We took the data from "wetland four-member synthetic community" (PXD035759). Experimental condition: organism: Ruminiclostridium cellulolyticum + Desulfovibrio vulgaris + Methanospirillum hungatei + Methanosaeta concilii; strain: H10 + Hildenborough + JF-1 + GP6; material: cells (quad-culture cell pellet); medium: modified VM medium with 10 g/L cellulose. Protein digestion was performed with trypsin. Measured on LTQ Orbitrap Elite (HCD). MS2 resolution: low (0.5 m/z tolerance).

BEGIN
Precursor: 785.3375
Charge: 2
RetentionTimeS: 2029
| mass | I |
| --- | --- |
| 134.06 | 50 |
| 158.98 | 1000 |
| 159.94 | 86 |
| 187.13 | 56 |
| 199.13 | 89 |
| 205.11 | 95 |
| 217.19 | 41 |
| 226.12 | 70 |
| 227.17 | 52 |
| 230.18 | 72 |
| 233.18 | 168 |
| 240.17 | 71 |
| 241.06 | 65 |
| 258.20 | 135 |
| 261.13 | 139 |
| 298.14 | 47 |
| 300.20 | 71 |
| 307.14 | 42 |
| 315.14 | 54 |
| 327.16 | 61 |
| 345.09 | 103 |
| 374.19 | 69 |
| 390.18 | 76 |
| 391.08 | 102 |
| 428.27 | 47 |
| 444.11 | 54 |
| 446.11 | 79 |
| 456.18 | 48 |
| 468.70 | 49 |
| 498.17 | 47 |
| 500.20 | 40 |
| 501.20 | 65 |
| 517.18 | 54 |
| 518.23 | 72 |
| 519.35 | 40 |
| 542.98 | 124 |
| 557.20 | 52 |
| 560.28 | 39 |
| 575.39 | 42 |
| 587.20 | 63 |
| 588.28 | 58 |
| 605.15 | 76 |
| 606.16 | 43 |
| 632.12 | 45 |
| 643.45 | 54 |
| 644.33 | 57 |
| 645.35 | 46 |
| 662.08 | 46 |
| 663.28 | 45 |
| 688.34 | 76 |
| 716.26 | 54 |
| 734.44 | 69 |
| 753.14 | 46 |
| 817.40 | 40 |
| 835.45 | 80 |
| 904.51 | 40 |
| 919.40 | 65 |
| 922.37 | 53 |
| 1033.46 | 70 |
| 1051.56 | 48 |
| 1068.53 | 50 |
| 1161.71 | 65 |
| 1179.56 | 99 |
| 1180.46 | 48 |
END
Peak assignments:
134.06	y1
158.98	imm. W
187.13	y2-H2O
205.11	y2
233.18	a2
261.13	b2
390.18	b3
391.08	y3
500.20	b4-H2O
518.23	b4
587.20	b5-H2O
605.15	b5
716.26	b6-H2O
734.44	b6
817.40	b7-H2O
835.45	b7
904.51	b8-H2O
922.37	b8
1033.46	b9-H2O
1051.56	b9
1179.56	b10
Putative peptide: FIEQSETSEQWAD - 0.99
Chemical formula: C68H96N16O27; Precursor mass error: -1.7 ppm; Intensity explained: 49%; Bond coverage: 11 of 12; Taxon: Ruminiclostridium cellulolyticum; Precursor neutral mass: 1568.660 Da